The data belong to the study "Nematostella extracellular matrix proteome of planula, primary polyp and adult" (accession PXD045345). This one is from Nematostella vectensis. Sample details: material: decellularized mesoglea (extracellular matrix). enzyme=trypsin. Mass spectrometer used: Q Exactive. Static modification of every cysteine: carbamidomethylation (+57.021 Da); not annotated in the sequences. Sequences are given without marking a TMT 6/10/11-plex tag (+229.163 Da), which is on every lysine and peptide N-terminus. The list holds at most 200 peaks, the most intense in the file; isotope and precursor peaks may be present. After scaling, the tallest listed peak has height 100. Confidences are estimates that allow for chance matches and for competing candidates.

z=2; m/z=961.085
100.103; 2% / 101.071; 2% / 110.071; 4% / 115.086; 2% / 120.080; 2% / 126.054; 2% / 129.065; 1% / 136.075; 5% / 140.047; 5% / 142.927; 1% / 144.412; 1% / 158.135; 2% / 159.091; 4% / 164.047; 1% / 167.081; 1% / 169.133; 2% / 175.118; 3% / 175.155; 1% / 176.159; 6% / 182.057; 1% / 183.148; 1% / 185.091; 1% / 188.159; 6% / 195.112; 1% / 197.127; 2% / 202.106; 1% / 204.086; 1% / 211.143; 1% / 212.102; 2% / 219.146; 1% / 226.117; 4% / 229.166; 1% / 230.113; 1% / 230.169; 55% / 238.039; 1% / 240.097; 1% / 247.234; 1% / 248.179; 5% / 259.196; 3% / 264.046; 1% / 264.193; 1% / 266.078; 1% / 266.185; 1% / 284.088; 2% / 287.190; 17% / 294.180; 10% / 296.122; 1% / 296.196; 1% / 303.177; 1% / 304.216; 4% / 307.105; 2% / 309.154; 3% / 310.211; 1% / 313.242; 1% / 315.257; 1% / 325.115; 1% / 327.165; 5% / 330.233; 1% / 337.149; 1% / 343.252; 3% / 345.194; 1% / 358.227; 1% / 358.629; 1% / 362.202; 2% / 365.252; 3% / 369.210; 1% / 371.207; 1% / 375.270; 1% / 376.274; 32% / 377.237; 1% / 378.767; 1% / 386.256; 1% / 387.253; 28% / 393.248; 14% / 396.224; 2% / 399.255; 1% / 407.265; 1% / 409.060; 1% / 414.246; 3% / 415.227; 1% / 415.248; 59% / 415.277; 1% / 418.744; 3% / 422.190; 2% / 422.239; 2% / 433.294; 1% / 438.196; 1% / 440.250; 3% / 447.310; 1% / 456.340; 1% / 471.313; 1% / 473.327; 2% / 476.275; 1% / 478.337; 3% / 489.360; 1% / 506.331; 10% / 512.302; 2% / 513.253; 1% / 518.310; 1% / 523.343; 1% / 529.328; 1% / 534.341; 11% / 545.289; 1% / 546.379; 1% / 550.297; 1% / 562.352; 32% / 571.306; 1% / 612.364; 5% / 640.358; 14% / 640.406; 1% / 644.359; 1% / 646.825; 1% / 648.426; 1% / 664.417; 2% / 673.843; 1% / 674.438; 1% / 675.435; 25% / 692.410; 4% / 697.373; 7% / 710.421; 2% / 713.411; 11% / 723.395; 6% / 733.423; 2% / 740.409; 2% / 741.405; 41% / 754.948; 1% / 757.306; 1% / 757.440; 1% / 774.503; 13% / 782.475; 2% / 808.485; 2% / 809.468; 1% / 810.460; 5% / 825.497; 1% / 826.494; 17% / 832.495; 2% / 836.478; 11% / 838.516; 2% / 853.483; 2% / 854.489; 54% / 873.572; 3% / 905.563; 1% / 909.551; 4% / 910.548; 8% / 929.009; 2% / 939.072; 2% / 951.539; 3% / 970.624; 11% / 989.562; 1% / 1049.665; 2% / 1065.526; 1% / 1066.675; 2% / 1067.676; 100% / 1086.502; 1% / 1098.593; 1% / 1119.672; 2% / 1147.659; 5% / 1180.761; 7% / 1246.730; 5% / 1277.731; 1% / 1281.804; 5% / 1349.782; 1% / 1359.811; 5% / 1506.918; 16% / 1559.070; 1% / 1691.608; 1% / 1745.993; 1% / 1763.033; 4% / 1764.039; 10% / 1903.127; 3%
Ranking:
1. GQPQTLPPVVLWK, probability 0.99
Matched intensity: 75%; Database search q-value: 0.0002; From protein: Oxysterol-binding protein (NEMVEDRAFT_v1g163524, A7RWH9); Location: 593-605; Species: Nematostella vectensis; Measured neutral mass: 1920.155 Da
Matched peaks: 1067.676 y7, 415.248 b2, 230.169 cleaved tag, 854.489 b6, 741.405 b5, 562.352 y2, 376.274 y1, 387.253 a2, 675.435 y3, 826.494 a6, 287.190 b1, 1506.918 y11, 393.248 int PPVV, 640.358 b4, 774.503 y4, 970.624 y6, 713.411 a5, 836.478 b6-H2O, 534.341 y7++, 294.180 int PPV, 506.331 int PPVVL, 1180.761 y8, 723.395 b5-H2O, 1246.730 b10, 327.165 int PQT, 1281.804 y9, 612.364 a4, 1359.811 b11, 1147.659 b9, 159.091 imm(W), 692.410 int PPVVLW, 226.117 int QP, 873.572 y5, 309.154 int PQT-H2O, 951.539 b7, 259.196 a1, 440.250 int PQTL, 512.302 b3, 197.127 int PV, 169.133 int PV-CO, 101.071 imm(Q), 212.102 int QT-H2O, 1119.672 a9, 296.196 int PVV, 230.113 int QT, 211.143 int LP, 407.265 int LPPV, 195.112 int PP, 183.148 int LP-CO